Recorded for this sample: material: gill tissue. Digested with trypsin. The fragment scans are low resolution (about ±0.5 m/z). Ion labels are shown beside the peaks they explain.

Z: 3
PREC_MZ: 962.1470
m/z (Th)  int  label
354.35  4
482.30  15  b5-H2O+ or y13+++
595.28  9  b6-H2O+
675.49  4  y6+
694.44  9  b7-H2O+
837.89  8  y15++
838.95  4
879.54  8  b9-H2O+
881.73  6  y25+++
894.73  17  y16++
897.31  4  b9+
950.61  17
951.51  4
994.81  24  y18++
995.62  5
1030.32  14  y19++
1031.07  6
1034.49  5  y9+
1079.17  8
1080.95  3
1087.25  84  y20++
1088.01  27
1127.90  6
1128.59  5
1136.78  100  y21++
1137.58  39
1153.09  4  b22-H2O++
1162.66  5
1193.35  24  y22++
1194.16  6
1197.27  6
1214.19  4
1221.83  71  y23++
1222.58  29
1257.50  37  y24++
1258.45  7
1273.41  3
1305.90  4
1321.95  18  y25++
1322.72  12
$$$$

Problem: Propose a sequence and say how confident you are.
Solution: EIEAGLVNASILTEAHAMETELSAQEK [high]

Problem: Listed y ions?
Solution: y6, y9, y15, y16, y18, y19, y20, y21, y22, y23, y24 and y25.

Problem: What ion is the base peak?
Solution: Peak at m/z 1136.78, assigned y21++: the last 21 residues (VNASILTEAHAMETELSAQEK), charge 2+.

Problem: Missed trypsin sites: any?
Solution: The peptide contains none.

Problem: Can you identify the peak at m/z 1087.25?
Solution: m/z 1087.25 is y20++: the last 20 residues (NASILTEAHAMETELSAQEK), charge 2+.